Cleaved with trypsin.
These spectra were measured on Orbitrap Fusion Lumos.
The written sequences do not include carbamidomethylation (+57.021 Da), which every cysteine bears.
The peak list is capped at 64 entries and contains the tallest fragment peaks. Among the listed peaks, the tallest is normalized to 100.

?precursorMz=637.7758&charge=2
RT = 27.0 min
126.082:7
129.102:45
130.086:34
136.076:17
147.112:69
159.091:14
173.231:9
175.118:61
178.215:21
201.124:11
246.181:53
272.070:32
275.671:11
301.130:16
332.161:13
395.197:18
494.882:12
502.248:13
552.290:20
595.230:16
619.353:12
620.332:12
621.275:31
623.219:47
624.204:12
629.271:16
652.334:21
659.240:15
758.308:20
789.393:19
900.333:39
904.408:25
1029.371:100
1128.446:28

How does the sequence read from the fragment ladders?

Precursor m/z 637.7758, charge 2+, neutral mass 1273.537 Da.

From a start of water plus a proton (19.018), the y ions read from the C-terminal end:
y1 147.112: +128.094 = K
y2 246.181: +99.069 = V
y ion 652.334: +406.153 = a gap that this step does not resolve
y ion 789.393: +137.059 = H
y ion 904.408: +115.015 = D
Between the last y ion and the whole peptide (MH+): 370.14 = a gap that this step does not resolve

We read the b series from the N-terminus, starting from a proton (1.007):
b ion 272.070: +271.063 = a gap that this step does not resolve
b ion 623.219: +351.149 = a gap that this step does not resolve
b ion 900.333: +277.114 = a gap (could be N + Y, in either order)
b ion 1029.371: +129.038 = E
b ion 1128.446: +99.075 = V
From the last b ion up to MH+ less water: 128.09 = K

The complement of y 904.408 lies 99.07 from b 272.070: V

Together the steps give <gap 271.063>VDH<gap 277.114>EVK, with each open stretch written as its mass.

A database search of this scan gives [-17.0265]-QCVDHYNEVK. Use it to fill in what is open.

271.063: [-17.0265]-QC[+57.0215], 271.063 by calculation
277.114: YN, 277.106 by calculation
Whole peptide: calculated 1273.540 Da, measured 1273.537.

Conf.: 99%
What each peak is: 129.10 y1-H2O, 130.09 y1-NH3, 136.08 imm Y, 147.11 y1, 246.18 y2, 272.07 b2, 301.13 int(HY), 395.20 y6++, 502.25 y8++, 595.23 a5, 623.22 b5, 629.27 precursor-NH3++, 652.33 y5, 789.39 y6, 900.33 b7, 904.41 y7, 1029.37 b8, 1128.45 b9